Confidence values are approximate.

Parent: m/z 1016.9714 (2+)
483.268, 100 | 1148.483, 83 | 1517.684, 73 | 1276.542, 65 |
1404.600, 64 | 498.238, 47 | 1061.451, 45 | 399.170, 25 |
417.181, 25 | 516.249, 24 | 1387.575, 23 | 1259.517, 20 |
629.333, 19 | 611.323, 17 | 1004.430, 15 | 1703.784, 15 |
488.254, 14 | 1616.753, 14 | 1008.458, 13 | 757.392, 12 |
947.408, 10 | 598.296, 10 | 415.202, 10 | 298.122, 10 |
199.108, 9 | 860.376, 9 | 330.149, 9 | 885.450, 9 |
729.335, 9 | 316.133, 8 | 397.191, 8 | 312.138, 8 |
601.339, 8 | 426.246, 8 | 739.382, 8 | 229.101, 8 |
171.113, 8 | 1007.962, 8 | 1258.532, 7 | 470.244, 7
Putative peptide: TPMSVLQQSGGSMMDGPGPR - 0.99
Mods: none
Formula: C82H137N25O29S3
Monoisotopic mass: 2031.9176 Da
Matched intensity: 98%
Precursor neutral mass: 2031.928 Da
Stretches of unproven order: T1-P2, P17-R20
Ions assigned:
| m/z | ion |
|---|---|
| 171.113 | a2 |
| 199.108 | b2 |
| 229.101 | internal-PM |
| 298.122 | internal-PMS-H2O |
| 312.138 | b3-H2O |
| 316.133 | internal-PMS |
| 330.149 | b3 |
| 399.170 | b4-H2O |
| 415.202 | internal-PMSV |
| 417.181 | b4 |
| 426.246 | y4 |
| 483.268 | y5 |
| 488.254 | a5 |
| 498.238 | b5-H2O |
| 516.249 | b5 |
| 598.296 | y6 |
| 601.339 | a6 |
| 611.323 | b6-H2O |
| 629.333 | b6 |
| 729.335 | y7 |
| 739.382 | b7-H2O |
| 757.392 | b7 |
| 860.376 | y8 |
| 885.450 | b8 |
| 947.408 | y9 |
| 1004.430 | y10 |
| 1007.962 | p-H2O 2+ |
| 1008.458 | p-NH3 2+ |
| 1061.451 | y11 |
| 1148.483 | y12 |
| 1258.532 | y13-H2O |
| 1259.517 | y13-NH3 |
| 1276.542 | y13 |
| 1387.575 | y14-NH3 |
| 1404.600 | y14 |
| 1517.684 | y15 |
| 1616.753 | y16 |
| 1703.784 | y17 |

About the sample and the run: Taxon: Cricetulus griseus. A non-antibody-producing CHO-K1GS cell line was grown in shake flasks to compare the proteome of exponential and stationary growth phases. Cells were harvested at 96 h (exponential, n = 4 flasks) and at 168 h (stationary, n = 4 flasks) after seeding. Recorded for this sample: strain: CHO-K1GS (non-antibody producing); material: cell pellet; medium: CD FortiCHO with 4 mM L-glutamine; treatment: cycloheximide before harvest; dose: 100 µg/ml for 5 min; time: 96 h (exponential phase). Proteolysis: trypsin. Fragmentation by HCD; spectra measured on Orbitrap Eclipse.